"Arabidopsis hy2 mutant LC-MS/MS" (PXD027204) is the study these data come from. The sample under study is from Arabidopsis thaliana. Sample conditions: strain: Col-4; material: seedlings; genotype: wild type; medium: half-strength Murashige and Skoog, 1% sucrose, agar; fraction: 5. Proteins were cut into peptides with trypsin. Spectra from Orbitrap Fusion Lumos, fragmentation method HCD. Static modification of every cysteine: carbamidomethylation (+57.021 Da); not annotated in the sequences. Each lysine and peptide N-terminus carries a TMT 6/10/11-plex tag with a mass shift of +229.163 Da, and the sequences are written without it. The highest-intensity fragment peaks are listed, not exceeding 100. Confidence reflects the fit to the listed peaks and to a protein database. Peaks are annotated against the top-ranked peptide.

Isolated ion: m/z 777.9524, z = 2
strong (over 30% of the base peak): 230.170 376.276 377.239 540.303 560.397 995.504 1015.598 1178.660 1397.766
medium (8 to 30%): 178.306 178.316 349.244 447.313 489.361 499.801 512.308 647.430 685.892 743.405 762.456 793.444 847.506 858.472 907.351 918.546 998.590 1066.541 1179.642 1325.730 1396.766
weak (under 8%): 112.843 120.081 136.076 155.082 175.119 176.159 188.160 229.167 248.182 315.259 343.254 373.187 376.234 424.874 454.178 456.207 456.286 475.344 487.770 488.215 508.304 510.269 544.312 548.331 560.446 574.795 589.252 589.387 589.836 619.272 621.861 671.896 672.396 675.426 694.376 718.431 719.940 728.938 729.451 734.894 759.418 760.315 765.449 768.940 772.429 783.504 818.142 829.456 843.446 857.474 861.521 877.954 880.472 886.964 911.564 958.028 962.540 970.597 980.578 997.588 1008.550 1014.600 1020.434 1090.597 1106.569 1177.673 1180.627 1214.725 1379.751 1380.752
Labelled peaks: 120.081 (immonium F), 136.076 (immonium Y), 155.082 (int PG), 230.170 (cleaved tag), 349.244 (a1), 376.276 (y1), 377.239 (b1), 456.207 (int PGVSD), 489.361 (y2), 508.304 (y8(2+)), 512.308 (a2), 540.303 (b2), 560.397 (y3), 589.836 (y9(2+)), 675.426 (y4), 694.376 (b4), 762.456 (y5), 765.449 (a5), 768.940 (precursor-18(2+)), 793.444 (b5), 861.521 (y6), 880.472 (b6), 918.546 (y7), 995.504 (b7), 997.588 (y8-18), 1015.598 (y8), 1066.541 (b8), 1178.660 (y9)
Top hit: FYPGVSDALK (99%)
Molecular formula: C68[13C]8H117N13[15N]2O19
Calculated mass: 1553.8859 Da
Share of listed intensity explained: 58%
Protein's organism: Arabidopsis thaliana
Measured neutral mass: 1553.890 Da
Order taken from the database: none
Probably co-isolated: RLNAVQSPFQDAESIAK (3+), giving 447.313 (y2), 647.430 (y4), 783.504 (b5), 847.506 (y6), 911.564 (b6), 962.540 (y7), 998.590 (b7), 1090.597 (y8)